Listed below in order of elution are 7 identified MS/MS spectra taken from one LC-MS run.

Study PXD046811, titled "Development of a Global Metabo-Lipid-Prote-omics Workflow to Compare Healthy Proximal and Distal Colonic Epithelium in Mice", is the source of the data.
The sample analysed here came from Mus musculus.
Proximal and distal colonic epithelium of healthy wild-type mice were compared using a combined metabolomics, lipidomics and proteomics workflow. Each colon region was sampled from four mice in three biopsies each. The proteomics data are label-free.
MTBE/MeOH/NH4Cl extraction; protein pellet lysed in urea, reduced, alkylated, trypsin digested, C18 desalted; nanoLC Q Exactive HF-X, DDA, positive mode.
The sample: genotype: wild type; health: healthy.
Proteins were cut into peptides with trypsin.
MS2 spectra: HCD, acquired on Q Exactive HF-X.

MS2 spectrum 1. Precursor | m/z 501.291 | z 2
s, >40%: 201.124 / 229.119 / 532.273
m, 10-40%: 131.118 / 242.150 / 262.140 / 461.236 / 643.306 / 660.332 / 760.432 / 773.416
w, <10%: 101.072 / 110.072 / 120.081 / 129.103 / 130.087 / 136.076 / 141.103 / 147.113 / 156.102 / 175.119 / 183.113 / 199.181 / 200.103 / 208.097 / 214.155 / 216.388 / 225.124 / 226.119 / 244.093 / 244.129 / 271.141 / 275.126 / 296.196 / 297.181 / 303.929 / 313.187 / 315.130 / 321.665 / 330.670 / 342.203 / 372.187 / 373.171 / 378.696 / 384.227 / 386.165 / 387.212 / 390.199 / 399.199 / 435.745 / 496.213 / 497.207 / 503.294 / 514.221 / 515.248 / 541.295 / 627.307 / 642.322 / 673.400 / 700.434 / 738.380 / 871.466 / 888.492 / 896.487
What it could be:
  IQSGLGALSR | 90%
Neutral mass: 1000.567 Da
Identified fragments: 101.07 (imm(Q)) | 175.12 (y1) | 214.16 (a2) | 225.12 (b2-NH3) | 242.15 (b2) | 435.75 (y9-H2O^2) | 503.29 (y5) | 673.40 (y7) | 760.43 (y8) | 871.47 (y9-NH3) | 888.49 (y9)
Probably co-isolated: DLLQAAQDK, 2+, precursor 501.27. Ions: 147.11 (y1) | 229.12 (b2) | 262.14 (y2) | 342.20 (b3) | 390.20 (y3) | 461.24 (y4) | 532.27 (y5) | 541.30 (b5) | 660.33 (y6) | 773.42 (y7)

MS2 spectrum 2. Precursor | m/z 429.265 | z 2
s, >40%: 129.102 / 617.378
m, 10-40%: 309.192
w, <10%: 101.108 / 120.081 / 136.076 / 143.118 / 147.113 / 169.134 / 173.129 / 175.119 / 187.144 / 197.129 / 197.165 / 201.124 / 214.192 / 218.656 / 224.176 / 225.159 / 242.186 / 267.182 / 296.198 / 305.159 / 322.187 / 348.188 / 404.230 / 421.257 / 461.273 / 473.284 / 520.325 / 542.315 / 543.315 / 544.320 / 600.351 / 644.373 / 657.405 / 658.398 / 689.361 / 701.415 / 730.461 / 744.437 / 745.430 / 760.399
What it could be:
  LSIAQAVR | 90%
Neutral mass: 856.515 Da
Identified fragments: 173.13 (a2) | 175.12 (y1) | 201.12 (b2) | 296.20 (b3-H2O) | 473.28 (y4) | 544.32 (y5) | 657.41 (y6) | 744.44 (y7)

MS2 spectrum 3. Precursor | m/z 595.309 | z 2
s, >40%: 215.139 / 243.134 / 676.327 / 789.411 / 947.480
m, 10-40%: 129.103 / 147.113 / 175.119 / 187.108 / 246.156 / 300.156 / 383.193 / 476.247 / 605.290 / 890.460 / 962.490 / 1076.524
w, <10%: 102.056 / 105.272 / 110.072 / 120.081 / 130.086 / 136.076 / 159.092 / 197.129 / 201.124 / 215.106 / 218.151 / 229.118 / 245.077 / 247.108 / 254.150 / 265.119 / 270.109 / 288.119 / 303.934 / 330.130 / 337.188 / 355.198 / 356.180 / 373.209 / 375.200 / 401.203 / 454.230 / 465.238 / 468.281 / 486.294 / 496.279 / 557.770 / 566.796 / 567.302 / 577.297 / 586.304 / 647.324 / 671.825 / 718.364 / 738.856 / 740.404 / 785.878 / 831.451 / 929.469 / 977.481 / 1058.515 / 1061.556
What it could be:
  LEESQLANSAK | 90%
Neutral mass: 1188.603 Da
Identified fragments: 102.06 (imm(E)) | 129.10 (y1-H2O) | 130.09 (y1-NH3) | 147.11 (y1) | 201.12 (y2-NH3) | 215.14 (a2) | 218.15 (y2) | 243.13 (b2) | 465.24 (y9-H2O^2) | 586.30 (prec-H2O^2) | 929.47 (y9-H2O) | 947.48 (y9) | 1058.52 (y10-H2O) | 1076.52 (y10)
Probably co-isolated: KVMLASWAQR, 2+, precursor 595.33. Ions: 175.12 (y1) | 647.32 (y5) | 718.36 (y6) | 831.45 (y7) | 962.49 (y8) | 1061.56 (y9)

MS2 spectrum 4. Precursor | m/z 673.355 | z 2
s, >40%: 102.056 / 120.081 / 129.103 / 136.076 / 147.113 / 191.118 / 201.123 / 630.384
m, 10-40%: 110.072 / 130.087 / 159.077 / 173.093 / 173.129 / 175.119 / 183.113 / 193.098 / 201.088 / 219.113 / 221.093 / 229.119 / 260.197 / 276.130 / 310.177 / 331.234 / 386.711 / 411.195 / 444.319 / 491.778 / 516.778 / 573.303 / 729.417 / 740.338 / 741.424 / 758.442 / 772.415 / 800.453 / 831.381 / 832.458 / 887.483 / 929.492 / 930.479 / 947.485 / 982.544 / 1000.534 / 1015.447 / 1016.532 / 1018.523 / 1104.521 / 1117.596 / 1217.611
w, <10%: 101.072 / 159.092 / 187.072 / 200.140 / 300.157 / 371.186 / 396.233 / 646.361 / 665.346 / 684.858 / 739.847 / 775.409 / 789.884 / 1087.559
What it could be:
  EVVADSVWVDVK | 90%
Neutral mass: 1344.695 Da
Identified fragments: 102.06 (a1) | 129.10 (y1-H2O) | 130.09 (y1-NH3) | 147.11 (y1) | 159.09 (imm(W)) | 201.12 (a2) | 229.12 (b2) | 310.18 (b3-H2O) | 646.36 (y5) | 832.46 (y7) | 947.49 (y8) | 1018.52 (y9) | 1117.60 (y10)

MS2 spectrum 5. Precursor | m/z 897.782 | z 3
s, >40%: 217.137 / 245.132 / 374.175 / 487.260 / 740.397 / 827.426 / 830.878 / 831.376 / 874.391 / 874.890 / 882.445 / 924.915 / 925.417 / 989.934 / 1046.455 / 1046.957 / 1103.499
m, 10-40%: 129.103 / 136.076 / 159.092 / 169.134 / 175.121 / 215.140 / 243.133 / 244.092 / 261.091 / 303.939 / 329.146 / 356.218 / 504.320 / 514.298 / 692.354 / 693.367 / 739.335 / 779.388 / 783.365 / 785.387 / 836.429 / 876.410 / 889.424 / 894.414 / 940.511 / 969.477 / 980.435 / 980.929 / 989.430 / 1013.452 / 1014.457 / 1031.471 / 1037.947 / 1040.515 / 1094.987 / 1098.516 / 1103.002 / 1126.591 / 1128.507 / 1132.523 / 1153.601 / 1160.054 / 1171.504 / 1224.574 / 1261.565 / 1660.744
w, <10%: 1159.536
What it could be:
  DAPVLHIC(cam)ESKAEDWLSPEPLER | 90%
Neutral mass: 2690.324 Da
Identified fragments: 159.09 (imm(W)) | 175.12 (y1) | 514.30 (y4) | 740.40 (y6) | 783.37 (b14^2) | 785.39 (y13^2) | 827.43 (y7) | 876.41 (b15^2) | 940.51 (y8) | 1098.52 (y18^2) | 1126.59 (y9) | 1224.57 (y10-NH3)
Probably co-isolated: LMELLNETSPSSQETHDSPFC(cam)LR, 3+, precursor 897.75. Ions: 245.13 (b2) | 374.18 (b3) | 487.26 (b4) | 692.35 (y5) | 779.39 (y6) | 894.41 (y7) | 1031.47 (y8) | 1132.52 (y9) | 1261.57 (y10) | 1660.74 (y14)

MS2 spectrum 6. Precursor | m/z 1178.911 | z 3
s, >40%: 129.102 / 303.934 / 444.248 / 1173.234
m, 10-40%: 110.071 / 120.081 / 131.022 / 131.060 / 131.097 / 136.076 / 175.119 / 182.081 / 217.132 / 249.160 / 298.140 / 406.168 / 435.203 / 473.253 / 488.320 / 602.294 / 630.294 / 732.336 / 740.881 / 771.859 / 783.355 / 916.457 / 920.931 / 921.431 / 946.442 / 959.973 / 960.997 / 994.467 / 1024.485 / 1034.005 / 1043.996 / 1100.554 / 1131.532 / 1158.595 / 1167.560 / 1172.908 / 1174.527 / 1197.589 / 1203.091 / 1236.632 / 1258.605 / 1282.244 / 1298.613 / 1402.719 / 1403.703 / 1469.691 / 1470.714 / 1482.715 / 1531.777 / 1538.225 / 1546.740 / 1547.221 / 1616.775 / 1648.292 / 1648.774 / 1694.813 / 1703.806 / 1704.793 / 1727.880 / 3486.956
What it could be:
  KLSDQC(cam)TGLQGFLVFHSFGGGTGSGFTSLLMER | 90%
Neutral mass: 3533.711 Da
Identified fragments: 110.07 (imm(H)) | 120.08 (imm(F)) | 175.12 (y1) | 435.20 (y3) | 444.25 (b4) | 732.34 (b6) | 916.46 (b16^2) | 920.93 (y18^2) | 921.43 (y18^2 iso1) | 959.97 (b17^2) | 994.47 (y19^2) | 1044.00 (y20^2) | 1100.55 (y21^2) | 1131.53 (b10) | 1172.91 (prec-H2O^3) | 1173.23 (prec-NH3^3) | 1197.59 (y11) | 1469.69 (y15) | 1616.78 (y16) | 1694.81 (y32-H2O^2) | 1703.81 (y17)

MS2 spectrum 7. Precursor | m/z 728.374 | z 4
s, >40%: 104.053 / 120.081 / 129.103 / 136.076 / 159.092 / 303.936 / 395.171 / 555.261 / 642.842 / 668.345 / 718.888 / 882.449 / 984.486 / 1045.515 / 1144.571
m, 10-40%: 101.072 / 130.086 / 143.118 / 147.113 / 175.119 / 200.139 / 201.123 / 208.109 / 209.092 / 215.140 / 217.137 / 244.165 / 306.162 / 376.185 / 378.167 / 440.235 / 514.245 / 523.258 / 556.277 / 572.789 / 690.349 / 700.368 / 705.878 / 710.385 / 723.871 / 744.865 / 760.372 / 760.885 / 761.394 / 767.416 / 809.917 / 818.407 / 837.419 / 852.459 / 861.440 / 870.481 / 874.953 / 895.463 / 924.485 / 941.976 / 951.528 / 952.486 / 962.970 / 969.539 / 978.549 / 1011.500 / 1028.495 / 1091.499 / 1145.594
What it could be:
  QPWFAGNKVTYVDFLVYDVLDQHR | 90%
Neutral mass: 2909.467 Da
Identified fragments: 101.07 (a1) | 120.08 (imm(F)) | 136.08 (imm(Y)) | 159.09 (imm(W)) | 175.12 (y1) | 201.12 (int(VT)) | 208.11 (b2-H2O) | 209.09 (b2-NH3) | 376.19 (int(DFL)) | 378.17 (int(YVD)) | 395.17 (b3-NH3) | 440.24 (y3) | 514.25 (y8-H2O^2) | 523.26 (y8^2) | 555.26 (y4) | 572.79 (y9^2) | 668.35 (y5) | 723.87 (prec-H2O^4) | 744.87 (b13-H2O^2) | 760.37 (y12^2) | 767.42 (y6) | 809.92 (y13^2) | 818.41 (b14-H2O^2) | 874.95 (b15-H2O^2) | 882.45 (y7) | 924.49 (b16-H2O^2) | 941.98 (y15^2) | 1011.50 (b9-NH3) | 1028.50 (y8-NH3) | 1045.52 (y8) | 1144.57 (y9)